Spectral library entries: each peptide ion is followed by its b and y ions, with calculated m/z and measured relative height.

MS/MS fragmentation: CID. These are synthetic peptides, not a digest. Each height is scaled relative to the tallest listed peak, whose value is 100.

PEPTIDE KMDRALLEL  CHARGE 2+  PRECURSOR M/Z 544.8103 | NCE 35
260.143=2 b2+; 261.145=6 y2+; 266.139=1 b4++; 358.200=5 b6++; 374.229=3 y3+
375.170=4 b3+; 414.742=19 b7++; 415.243=6 y7++; 479.263=100 b8++; 480.763=2 y8++
487.313=19 y4+; 531.271=3 b4+; 558.350=1 y5+; 602.308=2 b5+; 714.451=7 y6+
715.392=11 b6+; 828.476=23 b7+; 829.478=21 y7+; 957.519=7 b8+; 960.518=19 y8+

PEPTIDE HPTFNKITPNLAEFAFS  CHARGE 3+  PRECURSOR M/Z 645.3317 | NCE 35
235.119=3 b2+; 242.121=1 b4++; 253.118=5 y2+; 299.143=1 b5++; 324.155=1 y3+
336.167=1 b3+; 363.190=1 b6++; 419.732=1 b7++; 470.256=3 b8++; 471.224=2 y4+
483.235=1 b4+; 575.804=1 b10++; 597.278=1 b5+; 600.266=1 y5+; 632.346=2 b11++
667.864=2 b12++; 671.304=1 y6+; 725.373=1 b6+; 726.380=1 y13++; 732.386=8 b13++
784.388=1 y7+; 805.920=11 b14++; 838.457=1 b7+; 841.438=100 b15++; 850.438=1 y15++
898.430=1 y8+; 914.973=16 b16++; 939.505=1 b8+; 995.483=1 y9+; 1096.531=1 y10+
1150.600=1 b10+; 1209.615=1 y11+; 1796.922=1 y16+

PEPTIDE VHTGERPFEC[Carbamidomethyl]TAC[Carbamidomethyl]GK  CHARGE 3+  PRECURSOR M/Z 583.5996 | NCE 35
198.106=1 b4++; 204.134=1 y2+; 218.105=1 y4++; 237.135=22 b2+; 338.182=3 b3+
340.677=1 b6++; 364.165=1 y3+; 389.204=1 b7++; 395.204=1 b4+; 435.202=1 y4+
462.738=1 b8++; 524.246=1 b5+; 527.259=1 b9++; 535.226=2 y9++; 536.250=2 y5+
607.275=1 b10++; 613.276=2 y10++; 657.798=1 b11++; 680.347=1 b6+; 693.317=1 b12++
696.280=2 y6+; 706.308=29 y12++; 756.832=100 y13++; 773.332=1 b13++; 777.400=1 b7+
801.843=1 b14++; 825.323=1 y7+; 825.362=1 y14++; 924.469=1 b8+; 972.391=1 y8+
1053.511=1 b9+; 1069.444=1 y9+; 1314.590=1 b11+; 1385.627=1 b12+

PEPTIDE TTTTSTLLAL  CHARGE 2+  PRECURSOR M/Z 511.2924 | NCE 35
203.103=39 b2+; 203.139=39 y2+; 304.150=1 b3+; 316.223=23 y3+; 405.198=8 b4+
429.307=31 y4+; 492.230=28 b5+; 530.355=18 y5+; 593.278=26 b6+; 617.387=11 y6+
706.362=38 b7+; 718.435=4 y7+; 819.446=95 b8+; 819.482=95 y8+; 890.483=100 b9+

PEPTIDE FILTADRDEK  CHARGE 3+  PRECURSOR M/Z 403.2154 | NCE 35
147.113=1 y1+; 196.095=1 y3++; 261.160=10 b2+; 274.145=1 y4++; 276.155=6 y2+
367.177=1 y6++; 374.244=1 b3+; 391.182=1 y3+; 409.232=1 b7++; 417.701=3 y7++
466.745=4 b8++; 474.243=100 y8++; 530.785=4 y9++; 531.267=3 b9++; 546.329=1 b5+
547.283=1 y4+; 661.356=1 b6+; 662.310=1 y5+; 733.348=1 y6+; 817.457=1 b7+
834.395=1 y7+; 932.484=1 b8+; 947.479=1 y8+

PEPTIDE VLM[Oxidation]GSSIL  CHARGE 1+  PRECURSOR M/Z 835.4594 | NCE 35
332.218=1 y3+; 360.195=4 b3+; 417.217=4 b4+; 419.250=1 y4+; 476.271=4 y5+
504.249=16 b5+; 591.281=18 b6+; 623.307=24 y6+; 704.365=100 b7+; 736.391=1 y7+

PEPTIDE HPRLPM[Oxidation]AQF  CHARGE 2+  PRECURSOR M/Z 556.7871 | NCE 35
166.086=4 y1+; 235.119=21 b2+; 294.145=7 y2+; 301.182=1 b5++; 365.182=8 y3+
374.700=7 b6++; 391.220=8 b3+; 410.218=29 b7++; 439.731=2 y7++; 474.248=100 b8++
488.258=54 y8++; 504.304=16 b4+; 512.217=3 y4+; 601.357=2 b5+; 609.270=14 y5+
722.354=12 y6+; 748.392=9 b6+; 819.429=20 b7+; 878.455=27 y7+; 947.488=8 b8+
975.508=46 y8+

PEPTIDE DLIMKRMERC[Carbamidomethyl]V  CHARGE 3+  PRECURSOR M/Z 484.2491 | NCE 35
229.118=13 b2+; 278.117=1 y2+; 282.134=1 y4++; 301.173=1 b5++; 342.202=4 b3+
379.223=1 b6++; 425.705=13 y6++; 434.218=4 y3+; 444.743=1 b7++; 473.243=6 b4+
489.752=3 y7++; 509.265=1 b8++; 555.272=92 y8++; 563.261=2 y4+; 587.315=1 b9++
611.815=100 y9++; 667.331=2 b10++; 668.357=2 y10++; 694.301=2 y5+; 757.439=1 b6+
850.402=1 y6+

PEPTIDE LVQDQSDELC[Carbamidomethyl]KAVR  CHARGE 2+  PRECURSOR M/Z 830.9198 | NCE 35
274.187=8 y2+; 341.218=10 b3+; 345.224=27 y3+; 438.242=4 y7++; 456.245=16 b4+
473.319=26 y4+; 495.755=1 y8++; 539.271=9 y9++; 584.304=9 b5+; 603.301=37 y10++
633.350=57 y5+; 658.811=2 b11++; 660.814=30 y11++; 671.336=7 b6+; 694.330=1 b12++
724.844=94 y12++; 743.864=1 b13++; 746.434=47 y6+; 774.378=42 y13++; 786.363=19 b7+
875.477=86 y7+; 915.405=8 b8+; 990.504=45 y8+; 1028.490=8 b9+; 1077.536=100 y9+
1188.520=27 b10+; 1205.594=53 y10+; 1316.615=4 b11+; 1320.621=56 y11+; 1387.652=10 b12+
1448.680=12 y12+; 1486.721=20 b13+; 1547.748=1 y13+

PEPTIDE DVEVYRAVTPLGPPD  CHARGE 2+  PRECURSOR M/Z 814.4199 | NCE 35
231.098=1 y2+; 328.150=9 y3+; 344.145=1 b3+; 385.172=9 y4+; 417.211=1 b7++
443.214=1 b4+; 498.256=1 y5+; 517.269=1 b9++; 565.796=1 b10++; 593.317=1 y11++
595.309=83 y6+; 606.277=1 b5+; 622.338=1 b11++; 650.848=1 b12++; 696.356=93 y7+
699.375=3 b13++; 707.372=2 y13++; 747.901=5 b14++; 756.906=1 y14++; 762.378=6 b6+
795.425=3 y8+; 833.415=3 b7+; 866.462=4 y9+; 932.484=95 b8+; 1022.563=3 y10+
1033.531=100 b9+; 1130.584=1 b10+; 1185.626=3 y11+; 1243.668=12 b11+; 1284.695=1 y12+
1300.690=15 b12+; 1397.742=1 b13+; 1512.806=1 y14+

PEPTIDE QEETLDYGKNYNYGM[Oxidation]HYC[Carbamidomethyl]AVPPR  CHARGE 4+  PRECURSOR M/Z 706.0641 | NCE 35
258.108=2 b2+; 270.169=1 y5++; 272.172=1 y2+; 333.832=1 y8+++; 350.184=1 y6++
369.224=19 y3+; 387.151=1 b3+; 431.716=3 y7++; 456.206=1 y11+++; 468.293=5 y4+
488.199=1 b4+; 494.220=2 y12+++; 500.245=6 y8++; 539.330=6 y5+; 548.575=2 y13+++
586.589=4 y14+++; 589.770=2 b10++; 601.283=3 b5+; 602.273=15 y10++; 629.287=9 y15+++
648.294=42 y16+++; 653.944=4 b16+++; 671.302=6 b11++; 683.805=29 y11++; 699.361=24 y6+
708.299=1 b17+++; 716.310=3 b6+; 728.323=1 b12++; 740.991=100 y18+++; 761.642=2 b18+++
778.686=17 y19+++; 822.358=14 y13++; 838.365=2 b14++; 850.695=3 b21+++; 862.424=8 y7+
879.373=17 b7+; 879.380=17 y14++; 898.397=2 y22+++; 911.883=1 b15++; 936.395=7 b8+
943.427=2 y15++; 971.938=6 y16++; 980.413=1 b16++; 999.483=2 y8+; 1053.470=2 y17++
1061.944=1 b17++; 1064.490=1 b9+; 1141.959=1 b18++; 1146.518=1 y9+; 1167.525=1 y19++
1178.532=1 b10+; 1203.540=1 y10+; 1227.012=1 b20++; 1275.539=1 b21++; 1282.570=1 y21++
1675.724=1 b14+

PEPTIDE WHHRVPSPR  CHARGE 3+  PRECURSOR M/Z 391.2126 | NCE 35
136.589=1 y2++; 175.119=4 y1+; 180.106=1 y3++; 228.632=4 y4++; 231.106=1 b3++
272.172=3 y2+; 278.166=1 y5++; 309.156=8 b4++; 324.146=44 b2+; 356.217=11 y6++
358.691=28 b5++; 359.204=28 y3+; 407.217=4 b6++; 424.746=100 y7++; 450.733=6 b7++
456.257=25 y4+; 461.204=3 b3+; 493.276=38 y8++; 499.259=3 b8++; 555.325=3 y5+
617.306=1 b4+; 711.426=1 y6+; 716.374=1 b5+; 813.427=1 b6+; 985.544=1 y8+

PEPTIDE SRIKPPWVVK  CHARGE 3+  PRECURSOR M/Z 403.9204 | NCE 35
123.594=1 y2++; 147.113=21 y1+; 173.128=1 y3++; 179.116=1 b3++; 243.163=4 b4++
244.140=18 b2+; 246.181=6 y2+; 266.168=1 y4++; 291.690=63 b5++; 314.694=7 y5++
340.216=17 b6++; 345.250=8 y3+; 357.224=13 b3+; 363.221=92 y6++; 427.268=2 y7++
433.256=24 b7++; 482.790=64 b8++; 483.810=39 y8++; 485.319=83 b4+; 531.329=14 y4+
532.324=100 b9++; 582.372=4 b5+; 628.382=40 y5+; 679.425=4 b6+; 725.434=16 y6+
853.529=1 y7+; 865.504=1 b7+; 964.573=1 b8+; 966.614=1 y8+

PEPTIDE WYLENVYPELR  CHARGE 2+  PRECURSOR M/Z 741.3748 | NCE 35
288.203=3 y2+; 339.184=1 y5++; 350.150=16 b2+; 388.719=1 y6++; 417.246=2 y3+
463.234=8 b3+; 514.298=76 y4+; 566.803=4 y9++; 592.277=10 b4+; 648.335=3 y10++
677.362=100 y5+; 706.320=6 b5+; 776.430=15 y6+; 805.388=28 b6+; 890.473=30 y7+
968.451=25 b7+; 1019.516=28 y8+; 1065.504=1 b8+; 1132.600=42 y9+; 1194.547=1 b9+
1295.663=2 y10+; 1307.631=3 b10+